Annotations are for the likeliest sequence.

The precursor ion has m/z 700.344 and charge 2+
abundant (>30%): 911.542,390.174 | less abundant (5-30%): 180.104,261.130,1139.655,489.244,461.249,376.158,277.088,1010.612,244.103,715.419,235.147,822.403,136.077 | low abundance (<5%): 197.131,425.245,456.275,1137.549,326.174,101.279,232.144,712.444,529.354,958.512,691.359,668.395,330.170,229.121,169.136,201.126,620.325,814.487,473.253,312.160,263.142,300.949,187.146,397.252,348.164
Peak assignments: 473.253 (y4) | 620.325 (y5) | 691.359 (y6) | 822.403 (y7) | 1137.549 (y10) | 263.142 (b2) | 235.147 (a2) | 136.077 (Y immonium)
First choice: YVDSIMAFSPNR, 0.90
Molecular formula: C62H94N16O19S | Monoisotopic mass: 1398.6602 Da | Intensity explained: 8% | Bonds covered: 5 of 11 | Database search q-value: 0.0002 | Protein match: DUF871 domain-containing protein (RAK27_05845, A0AAW9JRN1) | Position in protein: 128-139 | Precursor neutral mass: 1398.673 Da | Residues the ladder does not order: Y1-V2, D3-I5, S9-R12
Probable second peptide in the scan: IM[Oxidation]EVPVGEALIGR, 2+, precursor 700.39. Ions: 232.144 (y2) | 261.130 (b2) | 390.174 (b3) | 489.244 (b4) | 529.354 (y5) | 715.419 (y7) | 814.487 (y8) | 911.542 (y9) | 1010.612 (y10) | 1139.655 (y11)

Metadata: The sample: material: bacterial cells; medium: meat simulation medium; time: exponential growth phase. Enzyme: trypsin. The peptide ions were fragmented by HCD; the mass spectrometer was Q Exactive HF-X.